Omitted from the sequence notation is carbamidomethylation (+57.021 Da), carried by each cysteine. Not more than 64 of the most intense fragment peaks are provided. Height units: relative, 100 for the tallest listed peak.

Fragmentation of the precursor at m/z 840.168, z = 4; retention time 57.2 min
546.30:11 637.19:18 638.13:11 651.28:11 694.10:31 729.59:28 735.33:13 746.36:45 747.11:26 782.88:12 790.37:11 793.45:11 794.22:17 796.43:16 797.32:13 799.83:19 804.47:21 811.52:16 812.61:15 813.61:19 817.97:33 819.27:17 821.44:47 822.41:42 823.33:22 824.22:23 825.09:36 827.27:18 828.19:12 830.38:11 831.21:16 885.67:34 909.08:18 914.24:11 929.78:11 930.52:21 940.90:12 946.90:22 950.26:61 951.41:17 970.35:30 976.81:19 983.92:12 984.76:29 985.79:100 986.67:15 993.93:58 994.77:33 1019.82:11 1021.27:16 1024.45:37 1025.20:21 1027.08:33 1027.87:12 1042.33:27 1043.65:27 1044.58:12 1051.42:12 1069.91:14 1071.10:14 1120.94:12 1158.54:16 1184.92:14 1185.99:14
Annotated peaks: 985.79 -> y17++; 950.26 -> y16++; 825.09 -> b21+++; 885.67 -> y7 or y15++; 694.10 -> b11++; 729.59 -> b12++; 651.28 -> y5
Likeliest peptide: YNQLLRIEDQLAETAQ(+0.98)YHGINSFYNLNK isolated at M+1
Posterior probability: 40%
Alternatives: YN(+0.98)QLLRIEDQLAETAQYHGINSFYNLNK isolated at M+1 - 15%; YN(+0.98)QLLRIEDQLAETAQ(+0.98)YHGINSFYNLNK - 5%; YNQ(+0.98)LLRIEDQLAETAQ(+0.98)YHGINSFYNLNK - 5%

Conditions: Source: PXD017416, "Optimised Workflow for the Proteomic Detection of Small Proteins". The sample material stems from Bacillus subtilis subsp. subtilis str. 168. Recorded for this sample: strain: 168 trp+; material: cells (intracellular proteins); extract: Lys-C digest; method: LTQ Orbitrap Elite, CID. Fragmentation was done with CID. Fragment m/z values are accurate only to about 0.5.